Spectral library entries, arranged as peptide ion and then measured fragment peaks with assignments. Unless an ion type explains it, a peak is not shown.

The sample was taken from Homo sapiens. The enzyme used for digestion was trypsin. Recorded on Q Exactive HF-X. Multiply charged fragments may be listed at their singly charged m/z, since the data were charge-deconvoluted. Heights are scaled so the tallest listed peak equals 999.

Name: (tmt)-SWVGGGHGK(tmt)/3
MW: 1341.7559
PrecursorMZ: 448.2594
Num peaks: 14
110.071 832 imm H
230.170 999 whole tag
317.202 93 b1
376.276 784 y1
433.297 560 y2
503.282 165 b2
570.356 213 y3
574.355 40 a3
602.352 54 b3
659.373 49 b4
716.393 76 b5
741.422 83 y6
745.419 80 a6
773.414 158 b6
Probability: 99%

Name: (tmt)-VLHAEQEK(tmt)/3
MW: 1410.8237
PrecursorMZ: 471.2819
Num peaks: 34
101.071 37 imm Q
102.055 42 imm E
110.071 864 imm H
173.092 49 int AE-CO
181.108 14 int HA-CO
201.087 40 int AE
209.103 25 int HA
223.155 25 int LH-CO
230.170 313 whole tag
240.098 34 int EQ-H2O
251.150 27 int LH
258.108 20 int EQ
301.243 83 a1
329.238 311 b1
376.275 337 y1
414.328 57 a2
442.323 974 b2
487.308 48 y2-H2O
505.318 258 y2
551.387 325 a3
579.382 999 b3
615.366 74 y3-H2O
616.350 156 y3-NH3
622.424 37 a4
633.377 177 y3
650.419 178 b4
744.409 41 y4-H2O
745.399 19 y4-NH3
751.468 48 a5
762.420 107 y4
779.461 125 b5
833.457 76 y5
907.519 32 b6
970.516 18 y6
Probability: 99%

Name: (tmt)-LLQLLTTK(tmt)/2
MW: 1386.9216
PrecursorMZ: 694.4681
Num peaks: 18
101.071 37 imm Q
230.170 932 whole tag
315.259 168 a1
343.254 331 b1
376.275 298 y1
428.343 32 a2
456.338 202 b2
477.323 104 y2
578.373 155 y3
584.398 258 b3
691.455 131 y4
697.481 170 b4
804.539 96 y5
810.566 108 b5
911.615 52 b6
932.599 84 y6
1045.681 92 y7
1387.929 999 prec
Probability: 99%

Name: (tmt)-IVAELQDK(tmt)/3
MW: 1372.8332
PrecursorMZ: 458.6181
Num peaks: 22
101.071 116 imm Q
102.055 124 imm E
201.087 23 int AE
230.170 505 whole tag
242.150 22 int LQ
246.155 34 y2++
315.259 171 a1
343.254 372 b1
376.276 626 y1
414.328 38 a2
442.323 442 b2
485.365 37 a3
491.303 586 y2
513.360 683 b3
601.351 139 y3-H2O
602.335 266 y3-NH3
614.408 189 a4
619.361 227 y3
642.403 999 b4
727.491 17 a5
732.444 22 y4
755.486 54 b5
Probability: 99%

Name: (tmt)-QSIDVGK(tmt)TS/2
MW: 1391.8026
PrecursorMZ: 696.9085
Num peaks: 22
230.170 233 whole tag
330.233 49 a1
358.228 105 b1
417.266 12 a2
445.261 60 b2
530.350 21 a3
558.346 29 b3
564.356 12 y3
621.377 63 y4
673.372 192 b4
687.903 49 prec-H2O++
720.446 116 y5
772.442 35 b5
829.462 11 b6
835.474 53 y6
948.557 20 y7
1035.588 63 y8
1158.725 21 a7
1186.720 64 b7
1259.772 31 a8
1287.767 29 b8
1392.811 999 prec
Probability: 99%